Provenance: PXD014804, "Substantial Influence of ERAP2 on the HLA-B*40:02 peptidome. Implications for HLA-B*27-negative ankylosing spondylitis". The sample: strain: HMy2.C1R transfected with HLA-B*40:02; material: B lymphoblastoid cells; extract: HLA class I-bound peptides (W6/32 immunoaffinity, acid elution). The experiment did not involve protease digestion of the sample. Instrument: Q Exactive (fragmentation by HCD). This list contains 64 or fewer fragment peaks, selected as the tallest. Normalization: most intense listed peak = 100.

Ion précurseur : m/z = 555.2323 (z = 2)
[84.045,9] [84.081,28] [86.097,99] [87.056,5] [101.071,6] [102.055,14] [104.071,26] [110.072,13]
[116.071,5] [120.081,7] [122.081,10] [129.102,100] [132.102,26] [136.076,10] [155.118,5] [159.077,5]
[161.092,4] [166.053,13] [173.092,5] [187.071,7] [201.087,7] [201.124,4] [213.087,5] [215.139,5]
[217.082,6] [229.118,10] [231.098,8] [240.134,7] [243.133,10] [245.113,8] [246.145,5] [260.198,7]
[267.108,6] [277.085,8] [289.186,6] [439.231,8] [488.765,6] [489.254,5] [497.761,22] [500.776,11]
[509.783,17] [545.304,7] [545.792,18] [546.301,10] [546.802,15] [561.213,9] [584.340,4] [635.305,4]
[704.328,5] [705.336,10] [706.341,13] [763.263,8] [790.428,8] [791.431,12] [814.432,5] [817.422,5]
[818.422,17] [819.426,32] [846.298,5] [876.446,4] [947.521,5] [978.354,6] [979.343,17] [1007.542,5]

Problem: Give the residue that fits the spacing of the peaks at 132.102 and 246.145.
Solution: The distance between the peaks is 114.043, which fits the residue mass of asparagine (N), 114.043.

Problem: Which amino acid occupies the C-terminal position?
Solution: L/I, that is, leucine or isoleucine.

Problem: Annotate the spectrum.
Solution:
84.045  immonium E-H2O
86.097  immonium L/I
87.056  immonium N
102.055  immonium E
110.072  immonium H
120.081  immonium F
132.102  y1+
229.118  y2-NH3+
246.145  y2+
267.108  b2+
561.213  b4+
763.263  b6+
846.298  b7-H2O+
978.354  b8+

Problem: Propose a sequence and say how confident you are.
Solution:
1. HEFM[Oxidation]SDTNL	near certain, 99%